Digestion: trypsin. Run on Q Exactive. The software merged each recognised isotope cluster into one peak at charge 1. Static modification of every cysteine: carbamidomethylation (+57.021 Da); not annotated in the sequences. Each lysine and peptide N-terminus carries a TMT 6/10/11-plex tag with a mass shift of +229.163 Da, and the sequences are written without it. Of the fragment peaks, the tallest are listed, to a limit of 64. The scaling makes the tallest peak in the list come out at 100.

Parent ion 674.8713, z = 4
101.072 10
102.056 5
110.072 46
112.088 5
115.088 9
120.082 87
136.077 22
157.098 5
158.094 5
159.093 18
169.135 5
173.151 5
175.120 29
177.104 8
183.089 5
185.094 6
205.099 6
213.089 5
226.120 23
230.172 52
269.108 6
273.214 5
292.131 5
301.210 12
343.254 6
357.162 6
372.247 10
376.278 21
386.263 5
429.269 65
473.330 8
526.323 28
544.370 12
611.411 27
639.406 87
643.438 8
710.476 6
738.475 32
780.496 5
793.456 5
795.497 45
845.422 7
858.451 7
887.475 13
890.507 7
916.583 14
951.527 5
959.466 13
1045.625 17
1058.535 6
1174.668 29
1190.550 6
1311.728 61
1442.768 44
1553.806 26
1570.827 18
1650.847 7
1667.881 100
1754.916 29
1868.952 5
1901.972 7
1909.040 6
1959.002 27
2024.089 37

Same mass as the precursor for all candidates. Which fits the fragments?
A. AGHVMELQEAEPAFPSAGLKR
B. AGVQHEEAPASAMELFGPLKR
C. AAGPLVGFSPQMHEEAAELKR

Answer: C
Matched b and y ions per candidate: 2 for A, 2 for B and 18 for C.

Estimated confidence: 99%
Fragment annotation: 101.072: Q immonium | 102.056: E immonium | 110.072: H immonium | 112.088: R-NH3 immonium | 120.082: F immonium | 157.098: int. VG | 158.094: y1-NH3+ | 175.120: y1+ | 177.104: int. GF-CO | 185.094: int. SP | 205.099: int. GF | 226.120: int. PQ | 230.172: intact tag | 269.108: int. MH | 273.214: a1+ | 292.131: int. GFS | 301.210: b1+ | 357.162: int. PQM | 372.247: b2+ | 429.269: b3+ | 526.323: b4+ | 611.411: a5+ | 639.406: b5+ | 710.476: a6+ | 738.475: b6+ | 795.497: b7+ | 916.583: y6+ | 1045.625: y7+ | 1174.668: y8+ | 1311.728: y9+ | 1442.768: y10+ | 1553.806: y11-NH3+ | 1570.827: y11+ | 1650.847: y12-NH3+ | 1667.881: y12+ | 1754.916: y13+ | 1901.972: y14+ | 1959.002: y15+